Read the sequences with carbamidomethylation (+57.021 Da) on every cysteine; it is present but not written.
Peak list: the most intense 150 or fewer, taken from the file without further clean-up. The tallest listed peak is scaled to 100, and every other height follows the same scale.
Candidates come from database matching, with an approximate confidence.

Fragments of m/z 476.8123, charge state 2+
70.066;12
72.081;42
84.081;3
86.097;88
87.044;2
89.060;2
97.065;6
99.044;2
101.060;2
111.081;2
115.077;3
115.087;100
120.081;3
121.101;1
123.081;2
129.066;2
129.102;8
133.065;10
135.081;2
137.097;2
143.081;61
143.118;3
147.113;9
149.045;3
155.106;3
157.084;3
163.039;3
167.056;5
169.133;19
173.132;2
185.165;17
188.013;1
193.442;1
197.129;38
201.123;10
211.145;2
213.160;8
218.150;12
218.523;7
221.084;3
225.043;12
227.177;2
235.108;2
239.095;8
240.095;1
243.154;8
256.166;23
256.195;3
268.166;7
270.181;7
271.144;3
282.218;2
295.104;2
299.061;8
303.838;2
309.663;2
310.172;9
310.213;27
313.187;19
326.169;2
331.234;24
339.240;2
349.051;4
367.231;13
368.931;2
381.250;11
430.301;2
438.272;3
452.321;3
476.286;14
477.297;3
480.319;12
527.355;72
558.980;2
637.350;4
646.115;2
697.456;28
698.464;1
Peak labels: 147.11 -> y1+ +K, 218.15 -> y2+ +A, 331.23 -> y3+ +I, 430.30 -> y4+ +V, 527.36 -> y5+ +P, 697.46 -> y7+ +GI, 143.08 -> b1+ +(+43.01)-V, 256.17 -> b2+ +L, 313.19 -> b3+ +G, 129.10 -> y1-H2O+, 201.12 -> y2-NH3+, 115.09 -> a1+, 169.13 -> PV-CO internal, 185.17 -> VI-CO internal, 197.13 -> PV internal, 211.15 -> IP internal, 213.16 -> VI internal, 268.17 -> GIP internal, 310.21 -> IPV internal, 367.23 -> GIPV internal, 381.25 -> LGIP internal, 70.07 -> imm P, 72.08 -> imm V, 84.08 -> imm K-NH3, 86.10 -> imm L/I, 698.46 -> y7+ M+1
Leading candidate: (+43.01)-VLGIPVIAK (confidence 0.90)
Modifications: carbamylation on the N-terminus | Chemical formula: C45H81N11O11 | Precursor mass error: -1.7 ppm | Intensity explained: 77% | Bonds covered: 8 of 8 | Taxon: Mus musculus | Measured neutral mass: 951.610 Da | Order taken from the database: none

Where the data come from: Sample origin: Mus musculus. Experimental condition: strain: C57BL/6; material: knee joint cartilage; health: osteoarthritis (anterior cruciate ligament transection). The protease used was trypsin. The instrument in this experiment was Q Exactive HF.